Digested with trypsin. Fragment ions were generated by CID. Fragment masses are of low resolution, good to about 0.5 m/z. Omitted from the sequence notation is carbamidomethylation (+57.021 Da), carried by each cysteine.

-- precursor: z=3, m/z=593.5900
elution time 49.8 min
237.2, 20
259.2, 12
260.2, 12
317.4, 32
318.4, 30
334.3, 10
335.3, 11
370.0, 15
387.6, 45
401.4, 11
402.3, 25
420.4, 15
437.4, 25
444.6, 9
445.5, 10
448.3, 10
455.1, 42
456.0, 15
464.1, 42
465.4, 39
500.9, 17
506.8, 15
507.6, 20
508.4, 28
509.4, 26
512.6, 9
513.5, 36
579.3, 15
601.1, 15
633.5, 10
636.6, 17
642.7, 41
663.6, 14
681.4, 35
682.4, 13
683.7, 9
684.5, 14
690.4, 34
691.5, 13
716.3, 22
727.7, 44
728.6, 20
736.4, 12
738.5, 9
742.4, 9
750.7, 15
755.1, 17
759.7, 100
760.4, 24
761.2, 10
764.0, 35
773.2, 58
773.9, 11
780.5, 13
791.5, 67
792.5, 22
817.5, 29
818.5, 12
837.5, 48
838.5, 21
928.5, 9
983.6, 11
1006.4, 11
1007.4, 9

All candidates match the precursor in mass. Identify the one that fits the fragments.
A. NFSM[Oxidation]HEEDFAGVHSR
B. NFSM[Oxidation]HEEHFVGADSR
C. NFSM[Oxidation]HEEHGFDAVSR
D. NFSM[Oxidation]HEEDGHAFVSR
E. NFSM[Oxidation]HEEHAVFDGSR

D fits best.

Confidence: very strong, 99%
Matched peaks: [(317.4, "b5++"), (387.6, "y7++"), (444.6, "y8++"), (506.8, "y13+++ or b13+++"), (508.4, "y4"), (579.3, "y5"), (642.7, "y11++"), (716.3, "y6"), (759.7, "y13++ or b13++"), (773.2, "y7"), (1006.4, "b8")]